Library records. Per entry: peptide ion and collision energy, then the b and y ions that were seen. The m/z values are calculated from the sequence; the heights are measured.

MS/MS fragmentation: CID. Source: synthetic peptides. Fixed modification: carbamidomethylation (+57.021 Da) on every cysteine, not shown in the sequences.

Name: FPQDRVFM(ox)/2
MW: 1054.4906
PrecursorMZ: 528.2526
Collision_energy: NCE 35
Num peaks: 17
166.053 6 y_1
245.128 6 b_2
313.122 10 y_2
372.195 2 b_6++
373.187 1 b_3
406.192 7 y_6++
412.190 2 y_3
445.730 11 b_7++
454.718 100 y_7++
488.214 3 b_4
568.291 4 y_4
644.315 4 b_5
683.318 11 y_5
743.383 12 b_6
811.377 21 y_6
890.452 14 b_7
908.429 4 y_7

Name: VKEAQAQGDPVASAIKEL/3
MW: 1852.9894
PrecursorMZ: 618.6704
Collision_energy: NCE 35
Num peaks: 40
228.171 4 b_2
251.665 1 y_4++
261.145 5 y_2
314.177 2 b_6++
330.700 2 y_6++
357.213 5 b_3
366.219 4 y_7++
378.206 5 b_7++
389.239 16 y_3
406.717 4 b_8++
428.250 8 b_4
464.230 100 b_9++
502.324 30 y_4
512.757 12 b_10++
521.793 9 y_10++
550.303 14 y_11++
556.309 26 b_5
562.291 65 b_11++
573.361 29 y_5
597.809 54 b_12++
627.346 11 b_6
641.325 16 b_13++
649.851 11 y_13++
660.393 54 y_6
676.844 22 b_14++
731.430 84 y_7
733.386 33 b_15++
749.399 17 y_15++
755.405 13 b_7
797.433 80 b_16++
812.426 31 b_8
813.920 29 y_16++
830.498 11 y_8
861.955 86 b_17++
877.968 6 y_17++
927.551 63 y_9
1024.506 3 b_10
1042.578 1 y_10
1099.599 3 y_11
1123.574 4 b_11

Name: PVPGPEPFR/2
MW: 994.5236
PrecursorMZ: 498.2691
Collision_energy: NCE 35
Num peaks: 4
197.128 9 b_2
400.208 100 y_7++
645.336 1 y_5
799.410 39 y_7

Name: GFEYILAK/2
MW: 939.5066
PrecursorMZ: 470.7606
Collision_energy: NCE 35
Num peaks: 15
147.113 5 y_1
205.097 33 b_2
218.150 11 y_2
222.663 1 y_4++
331.234 14 y_3
334.140 12 b_3
368.716 6 y_6++
442.250 59 y_7++
444.318 19 y_4
497.203 3 b_4
607.381 41 y_5
610.287 6 b_5
723.371 15 b_6
736.424 100 y_6
794.408 13 b_7